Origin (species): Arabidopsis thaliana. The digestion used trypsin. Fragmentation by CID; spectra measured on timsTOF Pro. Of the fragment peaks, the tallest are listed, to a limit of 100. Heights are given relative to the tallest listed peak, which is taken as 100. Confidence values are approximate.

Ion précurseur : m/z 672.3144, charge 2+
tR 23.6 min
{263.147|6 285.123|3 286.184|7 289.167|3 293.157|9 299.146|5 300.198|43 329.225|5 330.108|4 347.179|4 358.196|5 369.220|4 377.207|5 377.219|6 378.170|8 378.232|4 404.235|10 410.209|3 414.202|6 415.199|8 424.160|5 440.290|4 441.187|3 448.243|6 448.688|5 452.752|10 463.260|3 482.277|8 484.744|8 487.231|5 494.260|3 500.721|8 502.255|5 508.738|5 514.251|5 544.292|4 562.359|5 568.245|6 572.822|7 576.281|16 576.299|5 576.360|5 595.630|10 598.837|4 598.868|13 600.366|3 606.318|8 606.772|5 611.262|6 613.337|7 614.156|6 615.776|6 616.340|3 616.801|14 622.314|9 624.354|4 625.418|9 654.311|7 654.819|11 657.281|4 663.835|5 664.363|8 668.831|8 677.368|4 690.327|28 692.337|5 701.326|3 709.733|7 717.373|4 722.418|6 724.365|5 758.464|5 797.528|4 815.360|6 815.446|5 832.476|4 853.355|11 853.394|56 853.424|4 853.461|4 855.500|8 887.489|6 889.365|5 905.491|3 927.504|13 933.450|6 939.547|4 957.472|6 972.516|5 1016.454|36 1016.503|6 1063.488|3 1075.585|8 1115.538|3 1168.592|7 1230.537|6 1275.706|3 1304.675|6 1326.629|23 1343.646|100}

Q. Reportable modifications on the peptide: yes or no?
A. Yes; deamidation on N2.

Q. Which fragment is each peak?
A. 1343.646 (p) | 853.394 (y8) | 300.198 (a3) | 1016.454 (y9) | 690.327 (y7) | 576.281 (y6) | 654.311 (b5) | 615.776 (y11²⁺) | 1230.537 (y11) | 606.772 (y11-H2O²⁺) | 508.738 (y9²⁺) | 289.167 (y3) | 1115.538 (y10)

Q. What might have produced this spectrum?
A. {"IN(deam)VYYNEASGGR": "98%"}

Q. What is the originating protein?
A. Tubulin beta-5 chain (TUBB5, P29513), residues 48 to 59 (other genes whose proteins hold it: 3).